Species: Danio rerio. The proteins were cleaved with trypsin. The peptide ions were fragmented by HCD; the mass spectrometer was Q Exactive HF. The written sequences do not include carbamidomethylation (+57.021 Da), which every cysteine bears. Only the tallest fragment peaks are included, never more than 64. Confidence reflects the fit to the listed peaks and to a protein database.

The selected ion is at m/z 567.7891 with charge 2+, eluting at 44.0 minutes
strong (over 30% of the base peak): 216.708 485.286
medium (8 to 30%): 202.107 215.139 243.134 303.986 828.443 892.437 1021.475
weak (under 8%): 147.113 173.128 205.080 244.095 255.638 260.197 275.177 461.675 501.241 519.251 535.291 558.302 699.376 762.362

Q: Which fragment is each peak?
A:
| m/z | ion |
|---|---|
| 147.113 | y1 +K |
| 260.197 | y2 +L |
| 535.291 | y4 +QM[Oxidation] |
| 892.437 | y7 +DEI |
| 243.134 | b2 +LE |
| 828.443 | y7-CH4SO |
| 215.139 | a2 |

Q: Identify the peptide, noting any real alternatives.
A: LEDEIQM[Oxidation]LK [high]

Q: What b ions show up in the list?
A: b2.

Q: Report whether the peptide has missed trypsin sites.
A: Missed cleavages: none.

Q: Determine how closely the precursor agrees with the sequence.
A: Error -0.2 ppm vs. calculated m/z 567.7892.

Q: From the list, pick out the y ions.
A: y1, y2, y4 and y7.